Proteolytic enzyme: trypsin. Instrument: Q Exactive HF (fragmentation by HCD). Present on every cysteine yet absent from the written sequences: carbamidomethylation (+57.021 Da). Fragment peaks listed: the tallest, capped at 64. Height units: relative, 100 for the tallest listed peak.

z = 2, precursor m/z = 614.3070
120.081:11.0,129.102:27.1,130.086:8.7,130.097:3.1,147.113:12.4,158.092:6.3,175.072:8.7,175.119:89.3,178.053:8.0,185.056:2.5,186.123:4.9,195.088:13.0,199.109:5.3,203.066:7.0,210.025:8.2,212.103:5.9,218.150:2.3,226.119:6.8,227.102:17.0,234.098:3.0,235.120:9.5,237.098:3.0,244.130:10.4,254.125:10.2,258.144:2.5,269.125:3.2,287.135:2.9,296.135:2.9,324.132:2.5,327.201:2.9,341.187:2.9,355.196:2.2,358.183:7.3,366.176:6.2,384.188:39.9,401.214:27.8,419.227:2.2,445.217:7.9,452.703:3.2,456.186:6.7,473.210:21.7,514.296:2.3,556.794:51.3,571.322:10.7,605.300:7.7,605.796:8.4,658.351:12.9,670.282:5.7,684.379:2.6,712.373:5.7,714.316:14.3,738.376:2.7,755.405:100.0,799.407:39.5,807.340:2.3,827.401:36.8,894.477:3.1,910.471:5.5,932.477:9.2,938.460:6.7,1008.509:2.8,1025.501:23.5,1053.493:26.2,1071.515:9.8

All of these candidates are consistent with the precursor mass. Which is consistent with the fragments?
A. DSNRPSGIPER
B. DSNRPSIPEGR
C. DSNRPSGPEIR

Final answer: A, DSNRPSGIPER. The number of matched b and y ions is 12 for A, 8 for B and 10 for C.

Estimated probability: 0.99
Fragment annotation: 158.092 -> y1-NH3, 175.072 -> a2, 175.119 -> y1, 185.056 -> b2-H2O, 199.109 -> int(PE-CO), 203.066 -> b2, 227.102 -> int(PE), 258.144 -> int(SGI), 287.135 -> y2-NH3, 355.196 -> int(PSGI), 358.183 -> int(SNR), 384.188 -> y3-NH3, 401.214 -> y3, 445.217 -> a4, 456.186 -> b4-NH3, 473.210 -> b4, 514.296 -> y4, 556.794 -> y10++, 571.322 -> y5, 605.300 -> p-H2O++, 605.796 -> p-NH3++, 658.351 -> y6, 714.316 -> b7, 738.376 -> y7-NH3, 755.405 -> y7, 799.407 -> a8, 827.401 -> b8, 894.477 -> y8-NH3, 1025.501 -> a10, 1053.493 -> b10